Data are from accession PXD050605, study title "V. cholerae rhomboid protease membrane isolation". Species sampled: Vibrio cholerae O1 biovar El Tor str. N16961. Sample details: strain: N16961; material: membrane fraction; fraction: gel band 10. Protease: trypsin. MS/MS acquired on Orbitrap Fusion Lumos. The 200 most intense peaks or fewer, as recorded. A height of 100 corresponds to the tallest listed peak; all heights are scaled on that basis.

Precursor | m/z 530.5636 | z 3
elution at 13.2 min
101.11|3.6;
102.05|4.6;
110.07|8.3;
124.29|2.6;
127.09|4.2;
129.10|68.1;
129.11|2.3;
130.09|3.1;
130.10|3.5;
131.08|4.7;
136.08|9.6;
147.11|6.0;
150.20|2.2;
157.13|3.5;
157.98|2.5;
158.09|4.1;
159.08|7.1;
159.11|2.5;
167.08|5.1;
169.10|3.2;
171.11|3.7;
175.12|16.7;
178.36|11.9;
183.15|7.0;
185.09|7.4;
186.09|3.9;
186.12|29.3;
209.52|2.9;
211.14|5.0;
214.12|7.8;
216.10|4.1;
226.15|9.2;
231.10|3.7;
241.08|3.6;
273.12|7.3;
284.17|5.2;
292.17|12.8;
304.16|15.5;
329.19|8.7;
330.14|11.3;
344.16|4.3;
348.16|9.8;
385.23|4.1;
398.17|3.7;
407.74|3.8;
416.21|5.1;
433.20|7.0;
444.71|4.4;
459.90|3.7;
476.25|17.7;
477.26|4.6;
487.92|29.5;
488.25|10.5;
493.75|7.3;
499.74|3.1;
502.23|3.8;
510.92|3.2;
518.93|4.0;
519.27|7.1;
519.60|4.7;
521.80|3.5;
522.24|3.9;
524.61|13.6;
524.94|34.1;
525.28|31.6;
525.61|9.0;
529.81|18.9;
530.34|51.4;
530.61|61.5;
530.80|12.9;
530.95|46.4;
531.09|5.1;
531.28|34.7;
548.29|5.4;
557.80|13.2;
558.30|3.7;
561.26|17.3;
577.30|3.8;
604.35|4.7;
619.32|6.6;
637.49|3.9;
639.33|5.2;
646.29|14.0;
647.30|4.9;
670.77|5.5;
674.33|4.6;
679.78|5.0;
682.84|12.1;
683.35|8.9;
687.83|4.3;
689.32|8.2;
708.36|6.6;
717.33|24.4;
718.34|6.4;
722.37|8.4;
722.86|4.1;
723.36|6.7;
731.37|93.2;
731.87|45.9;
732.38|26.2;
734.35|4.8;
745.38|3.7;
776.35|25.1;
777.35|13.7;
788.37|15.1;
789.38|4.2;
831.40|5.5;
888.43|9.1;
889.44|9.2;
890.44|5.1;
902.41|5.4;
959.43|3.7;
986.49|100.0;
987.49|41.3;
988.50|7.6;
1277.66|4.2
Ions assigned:
m/z 147.11: y1
m/z 284.17: y2
m/z 385.23: y3
m/z 548.29: y4
m/z 619.32: y5
m/z 734.35: y6
m/z 831.40: y7
m/z 416.21: y7++
m/z 888.43: y8
m/z 444.71: y8++
m/z 502.23: y9++
m/z 214.12: b2
m/z 129.10: y1-H2O
m/z 130.09: y1-NH3
m/z 717.33: y6-NH3
m/z 679.78: y12-H2O++
m/z 186.12: a2
m/z 101.11: imm. K
m/z 102.05: imm. E
m/z 110.07: imm. H
m/z 136.08: imm. Y
m/z 130.10: y1-H2O M+1
Putative IDs:
1. NVEEDDGPDAYTHK (secure, 99%)
PTMs: none; Theoretical neutral mass: 1588.6641 Da; Mass error: +3.0 ppm; Intensity explained: 16%; Bond coverage: 10 of 13; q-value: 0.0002; Protein: HTH-type transcriptional regulator HexR (VC_1148, Q9KSV8); Protein positions: 84-97; Species: Vibrio cholerae; Observed mass: 1588.669 Da; Residues the ladder does not order: N1-V2, E3-D5
Probable second peptide in the scan: KPSYKPLSQQEER, charge 3, m/z 530.61; its peaks: y1 175.12, b2 226.15, y2 304.16, y3 433.20, b4 476.25, b5 604.35, y5 689.32, y7 889.44, y8 986.49, y10 1277.66